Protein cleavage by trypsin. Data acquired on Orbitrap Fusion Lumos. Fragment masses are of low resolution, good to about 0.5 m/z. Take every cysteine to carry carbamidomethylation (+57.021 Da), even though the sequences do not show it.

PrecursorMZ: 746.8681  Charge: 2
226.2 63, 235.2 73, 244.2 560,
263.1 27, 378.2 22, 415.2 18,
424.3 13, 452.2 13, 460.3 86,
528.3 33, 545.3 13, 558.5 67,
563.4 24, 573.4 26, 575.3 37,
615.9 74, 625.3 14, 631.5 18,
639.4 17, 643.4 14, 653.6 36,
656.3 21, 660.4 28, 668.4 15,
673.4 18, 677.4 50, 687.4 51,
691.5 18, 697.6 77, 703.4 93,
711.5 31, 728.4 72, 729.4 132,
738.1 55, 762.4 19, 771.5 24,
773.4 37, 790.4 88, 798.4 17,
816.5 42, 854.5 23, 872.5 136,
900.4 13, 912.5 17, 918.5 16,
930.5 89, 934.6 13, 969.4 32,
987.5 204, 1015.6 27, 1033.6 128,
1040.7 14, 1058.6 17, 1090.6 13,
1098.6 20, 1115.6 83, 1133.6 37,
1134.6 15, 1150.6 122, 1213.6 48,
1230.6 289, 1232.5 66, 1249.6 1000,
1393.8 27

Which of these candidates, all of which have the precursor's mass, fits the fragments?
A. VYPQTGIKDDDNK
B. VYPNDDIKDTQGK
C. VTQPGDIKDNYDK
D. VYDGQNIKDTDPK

Candidate D. b and y ions with a match: 10 for A, 7 for B, 5 for C and 24 for D.

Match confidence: 99%
Assignments:
mz,ion
226.2,y2-H2O
235.2,a2
244.2,y2
263.1,b2
378.2,b3
460.3,y4
545.3,b5-H2O
558.5,y10^2
563.4,b5
575.3,y5
615.9,y11^2
660.4,b6-NH3
677.4,b6
697.6,y12^2
703.4,y6
738.1,parent-H2O^2
773.4,b7-NH3
790.4,b7
816.5,y7
912.5,y8-H2O
918.5,b8
930.5,y8
1015.6,b9-H2O
1033.6,b9
1098.6,y10-NH3
1115.6,y10
1213.6,y11-NH3
1230.6,y11
1232.5,b11-NH3
1249.6,b11
1393.8,y12